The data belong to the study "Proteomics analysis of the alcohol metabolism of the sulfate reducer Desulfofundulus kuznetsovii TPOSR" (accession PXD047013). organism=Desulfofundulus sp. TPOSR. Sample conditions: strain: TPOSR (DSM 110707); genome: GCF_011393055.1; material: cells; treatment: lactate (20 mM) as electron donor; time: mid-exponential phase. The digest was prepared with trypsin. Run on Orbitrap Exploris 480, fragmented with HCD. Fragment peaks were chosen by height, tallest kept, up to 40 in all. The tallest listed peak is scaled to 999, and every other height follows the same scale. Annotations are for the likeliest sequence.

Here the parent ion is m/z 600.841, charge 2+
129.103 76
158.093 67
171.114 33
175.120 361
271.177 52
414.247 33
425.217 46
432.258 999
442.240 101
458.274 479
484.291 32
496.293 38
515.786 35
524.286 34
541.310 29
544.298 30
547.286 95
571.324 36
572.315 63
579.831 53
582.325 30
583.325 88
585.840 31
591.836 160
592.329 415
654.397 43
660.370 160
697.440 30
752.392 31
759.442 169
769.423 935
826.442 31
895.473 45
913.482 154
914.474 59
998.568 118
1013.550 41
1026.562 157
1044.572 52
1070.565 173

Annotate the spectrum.
y1 at 175.120 | y4 at 432.258 | y5 at 547.286 | y6 at 660.370 | y7 at 759.442 | y8²⁺ at 458.274 | y9²⁺ at 515.786 | y10²⁺ at 544.298 | b2 at 171.114 | b4 at 442.240 | b5 at 541.310 | b6 at 654.397 | b7 at 769.423 | b8 at 826.442 | b9 at 913.482 | b10 at 1026.562 | y1-NH3 at 158.093 | y2-NH3 at 271.177 | y4-H2O at 414.247 | y9-NH3 at 1013.550 | y10-NH3 at 1070.565 | b4-NH3 at 425.217 | b5-NH3 at 524.286 | b7-NH3 at 752.392 | b9-H2O at 895.473 | a10 at 998.568 | parent-H2O²⁺ at 591.836 | parent-NH3²⁺ at 592.329 | int. DRVI at 484.291

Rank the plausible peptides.
  IGDRVIDGSLR - 0.99